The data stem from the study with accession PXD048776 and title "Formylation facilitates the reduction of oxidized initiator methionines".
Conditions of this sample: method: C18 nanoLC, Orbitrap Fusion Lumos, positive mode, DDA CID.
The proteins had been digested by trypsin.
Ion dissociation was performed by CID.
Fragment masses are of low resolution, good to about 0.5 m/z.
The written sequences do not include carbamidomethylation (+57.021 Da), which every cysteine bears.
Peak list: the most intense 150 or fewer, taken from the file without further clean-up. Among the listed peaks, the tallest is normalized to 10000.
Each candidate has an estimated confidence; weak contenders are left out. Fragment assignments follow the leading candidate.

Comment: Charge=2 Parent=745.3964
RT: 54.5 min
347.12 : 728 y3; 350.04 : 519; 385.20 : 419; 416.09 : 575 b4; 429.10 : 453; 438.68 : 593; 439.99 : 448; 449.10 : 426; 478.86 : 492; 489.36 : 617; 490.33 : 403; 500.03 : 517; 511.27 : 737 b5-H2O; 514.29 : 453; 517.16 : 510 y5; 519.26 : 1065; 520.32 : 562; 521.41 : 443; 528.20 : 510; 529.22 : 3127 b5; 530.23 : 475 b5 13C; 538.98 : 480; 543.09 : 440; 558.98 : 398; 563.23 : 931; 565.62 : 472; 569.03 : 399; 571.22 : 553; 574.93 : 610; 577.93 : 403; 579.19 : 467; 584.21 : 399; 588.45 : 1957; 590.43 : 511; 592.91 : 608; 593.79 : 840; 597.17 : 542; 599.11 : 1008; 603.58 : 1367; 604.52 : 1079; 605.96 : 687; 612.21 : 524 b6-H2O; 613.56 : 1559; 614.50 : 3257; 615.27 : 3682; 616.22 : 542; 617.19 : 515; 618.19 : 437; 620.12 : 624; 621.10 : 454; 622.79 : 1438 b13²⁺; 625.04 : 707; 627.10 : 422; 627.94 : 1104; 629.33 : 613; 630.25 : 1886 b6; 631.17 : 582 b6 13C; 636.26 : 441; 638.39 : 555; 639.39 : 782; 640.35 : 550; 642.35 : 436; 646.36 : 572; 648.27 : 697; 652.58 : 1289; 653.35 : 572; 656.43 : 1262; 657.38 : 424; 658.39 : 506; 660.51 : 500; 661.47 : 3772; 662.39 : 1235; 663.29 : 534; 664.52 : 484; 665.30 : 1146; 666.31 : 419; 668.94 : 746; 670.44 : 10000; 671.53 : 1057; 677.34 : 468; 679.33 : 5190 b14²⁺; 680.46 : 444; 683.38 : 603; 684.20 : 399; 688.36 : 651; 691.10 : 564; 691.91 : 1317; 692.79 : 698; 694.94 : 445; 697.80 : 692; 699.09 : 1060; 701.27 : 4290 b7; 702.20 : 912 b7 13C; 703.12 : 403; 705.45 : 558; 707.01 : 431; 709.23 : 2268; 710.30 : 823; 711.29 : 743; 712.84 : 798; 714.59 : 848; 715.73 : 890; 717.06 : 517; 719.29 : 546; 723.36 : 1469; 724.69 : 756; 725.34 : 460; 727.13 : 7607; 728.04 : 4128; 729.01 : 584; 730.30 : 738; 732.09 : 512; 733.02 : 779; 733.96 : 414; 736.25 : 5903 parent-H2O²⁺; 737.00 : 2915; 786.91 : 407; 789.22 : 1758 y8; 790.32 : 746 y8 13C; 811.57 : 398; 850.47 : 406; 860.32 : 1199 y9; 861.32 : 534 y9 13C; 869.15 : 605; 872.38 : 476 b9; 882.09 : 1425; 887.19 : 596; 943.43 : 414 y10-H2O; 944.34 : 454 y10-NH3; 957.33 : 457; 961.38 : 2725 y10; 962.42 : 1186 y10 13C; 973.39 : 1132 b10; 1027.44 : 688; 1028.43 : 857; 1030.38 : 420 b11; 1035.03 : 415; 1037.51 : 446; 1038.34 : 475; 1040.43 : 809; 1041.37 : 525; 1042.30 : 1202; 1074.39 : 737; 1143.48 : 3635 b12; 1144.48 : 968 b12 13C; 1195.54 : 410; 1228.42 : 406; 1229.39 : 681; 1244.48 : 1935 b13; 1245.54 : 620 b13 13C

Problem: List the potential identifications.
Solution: KSEALTAGNTGLTLN (99%)

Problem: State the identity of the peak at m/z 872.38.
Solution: m/z: 872.38 | Ion: b9 | Description: the first 9 residues (KSEALTAGN), charge 1+